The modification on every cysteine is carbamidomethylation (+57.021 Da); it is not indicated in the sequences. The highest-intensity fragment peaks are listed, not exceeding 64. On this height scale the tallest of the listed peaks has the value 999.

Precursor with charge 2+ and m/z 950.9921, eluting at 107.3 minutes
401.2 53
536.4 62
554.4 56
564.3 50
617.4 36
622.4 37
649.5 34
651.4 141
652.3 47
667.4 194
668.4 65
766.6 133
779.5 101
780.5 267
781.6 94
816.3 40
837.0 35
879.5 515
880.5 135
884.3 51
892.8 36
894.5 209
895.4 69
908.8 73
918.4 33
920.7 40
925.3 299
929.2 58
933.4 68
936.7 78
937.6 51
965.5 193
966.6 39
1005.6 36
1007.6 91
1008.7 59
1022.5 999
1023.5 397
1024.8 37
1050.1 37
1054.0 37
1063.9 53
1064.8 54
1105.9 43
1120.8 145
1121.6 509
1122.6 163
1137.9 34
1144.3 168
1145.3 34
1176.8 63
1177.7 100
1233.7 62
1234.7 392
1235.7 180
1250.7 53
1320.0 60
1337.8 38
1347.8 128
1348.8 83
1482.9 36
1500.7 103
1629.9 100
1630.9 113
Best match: IDDPIILVGANESYEPR (prob. 90%)
Molecular formula: C84H133N21O29
Precursor error: +6.2 ppm
Share of listed intensity explained: 76%
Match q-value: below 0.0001
Protein match: Thymidine kinase (tdk, P65230)
Residues: 166-182
Organism: Staphylococcus aureus
Stretches of unproven order: I1-D2, P4-I5, N11-E12, P16-R17
Fragment ions: 1022.5 -> y9; 879.5 -> b8; 1121.6 -> y10; 1023.5 -> y9 iso1; 1234.7 -> y11; 780.5 -> b7 or y6; 894.5 -> y7; 667.4 -> b6; 965.5 -> y8; 1235.7 -> y11 iso1; 1122.6 -> y10 iso1; 651.4 -> y5; 880.5 -> b8 iso1; 1347.8 -> y12; 1630.9 -> b15 iso1; 1500.7 -> b14; 779.5 -> y14++; 1629.9 -> b15; 1007.6 -> b10; 1348.8 -> y12 iso1; 936.7 -> b9; 895.4 -> y7 iso1; 668.4 -> b6 iso1; 536.4 -> b5-H2O; 1233.7 -> b12-NH3; 1008.7 -> b10 iso1; 554.4 -> b5; 401.2 -> y3; 1250.7 -> b12; 937.6 -> b9 iso1; 564.3 -> y4; 652.3 -> y5 iso1; 966.6 -> y8 iso1; 1337.8 -> b13; 1482.9 -> b14-H2O; 837.0 -> y15++; 649.5 -> b6-H2O

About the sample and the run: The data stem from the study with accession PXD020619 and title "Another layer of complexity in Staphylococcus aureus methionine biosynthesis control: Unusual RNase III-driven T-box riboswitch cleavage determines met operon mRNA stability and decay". Origin (species): Staphylococcus aureus subsp. aureus str. Newman. Sample details: strain: Newman; material: cells; medium: chemically defined medium without methionine; treatment: methionine addition after methionine deprivation; dose: 10 mM methionine; time: 240 min after methionine addition; method: Orbitrap Elite, label-free. The digestion used trypsin. Fragmented by CID. Fragment tolerance: 0.5 m/z.